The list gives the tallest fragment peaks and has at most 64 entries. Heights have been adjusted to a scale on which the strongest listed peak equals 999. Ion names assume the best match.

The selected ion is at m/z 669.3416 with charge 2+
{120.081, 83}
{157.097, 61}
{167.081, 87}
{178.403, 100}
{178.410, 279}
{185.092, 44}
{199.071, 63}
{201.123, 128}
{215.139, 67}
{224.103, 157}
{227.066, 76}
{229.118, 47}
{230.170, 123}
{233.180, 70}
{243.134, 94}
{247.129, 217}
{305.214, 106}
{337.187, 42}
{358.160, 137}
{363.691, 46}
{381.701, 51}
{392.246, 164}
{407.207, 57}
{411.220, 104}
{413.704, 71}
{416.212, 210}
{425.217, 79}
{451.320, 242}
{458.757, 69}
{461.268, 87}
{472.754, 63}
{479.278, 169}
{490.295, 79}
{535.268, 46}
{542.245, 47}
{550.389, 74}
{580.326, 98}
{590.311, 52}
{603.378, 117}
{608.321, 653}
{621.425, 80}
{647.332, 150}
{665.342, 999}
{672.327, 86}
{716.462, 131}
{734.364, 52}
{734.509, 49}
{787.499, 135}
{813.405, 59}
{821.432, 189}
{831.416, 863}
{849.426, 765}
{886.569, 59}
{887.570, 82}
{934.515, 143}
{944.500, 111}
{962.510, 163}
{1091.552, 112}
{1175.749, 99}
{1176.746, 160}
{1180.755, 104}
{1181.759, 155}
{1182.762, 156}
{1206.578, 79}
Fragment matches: 247.129 is y2, 392.246 is b1, 479.278 is b2, 608.321 is b3, 665.342 is b4, 849.426 is b6, 962.510 is b7, 1091.552 is b8, 1206.578 is b9, 229.118 is y2-H2O, 358.160 is y3-H2O, 461.268 is b2-H2O, 590.311 is b3-H2O, 647.332 is b4-H2O, 831.416 is b6-H2O, 944.500 is b7-H2O, 580.326 is a3, 821.432 is a6, 934.515 is a7, 157.097 is int(PS-CO), 167.081 is int(PS-H2O), 185.092 is int(PS), 201.123 is int(SL), 215.139 is int(LE-CO), 243.134 is int(LE), 542.245 is int(PSLED), 305.214 is whole tag
Possible peptides: {"(tmtpro)-SSEGPSLEDL": "confident, 99%"}
PTMs: a TMTpro tag on the N-terminus; Elemental formula: C50[13C]7H93N11[15N]2O23; Calculated mass: 1336.6683 Da; Precursor mass error: +0.3 ppm; Intensity explained: 61%; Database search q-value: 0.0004; Protein's organism: Homo sapiens

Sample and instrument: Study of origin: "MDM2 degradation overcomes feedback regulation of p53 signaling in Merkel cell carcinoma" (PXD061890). The sample was taken from Homo sapiens. Cells lysed in 8 M urea/EPPS, reduced (TCEP), alkylated (iodoacetamide), methanol-chloroform precipitated, trypsin digested, TMT labelled and fractionated; analysed on Orbitrap Fusion Lumos. Peptides were generated by digestion with trypsin. The fragmentation method was HCD, and the measurements were made on Orbitrap Fusion Lumos.